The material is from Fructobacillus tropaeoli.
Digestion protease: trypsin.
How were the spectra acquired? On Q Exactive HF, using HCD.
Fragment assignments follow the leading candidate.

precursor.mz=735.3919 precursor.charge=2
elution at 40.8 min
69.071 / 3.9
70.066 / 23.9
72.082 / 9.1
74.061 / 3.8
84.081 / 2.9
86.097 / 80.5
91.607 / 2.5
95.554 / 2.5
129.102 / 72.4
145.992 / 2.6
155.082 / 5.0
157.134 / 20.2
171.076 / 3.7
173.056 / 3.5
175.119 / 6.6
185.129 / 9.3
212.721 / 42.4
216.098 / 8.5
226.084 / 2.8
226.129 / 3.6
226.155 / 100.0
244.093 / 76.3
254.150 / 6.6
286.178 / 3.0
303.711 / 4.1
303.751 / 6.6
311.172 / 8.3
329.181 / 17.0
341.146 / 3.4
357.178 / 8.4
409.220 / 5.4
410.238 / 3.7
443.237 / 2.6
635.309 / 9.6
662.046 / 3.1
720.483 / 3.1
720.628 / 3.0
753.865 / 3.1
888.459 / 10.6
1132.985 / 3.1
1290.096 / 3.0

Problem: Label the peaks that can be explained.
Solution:
mz,ion
70.07,imm P
72.08,imm V
84.08,imm K-NH3
86.10,imm L/I
155.08,internal PG
157.13,internal AI-CO
173.06,b2
175.12,y1
185.13,internal AI
216.10,a3
226.08,b3-H2O
226.16,internal PK
244.09,b3
254.15,internal PGV
329.18,a4
357.18,b4
409.22,y3
635.31,y5
888.46,y8

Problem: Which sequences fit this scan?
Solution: GDAIPKPGVPESFR (high)

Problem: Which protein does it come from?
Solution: DNA-directed RNA polymerase subunit beta (rpoB, A0A3F3HHE0), residues 1114 to 1127.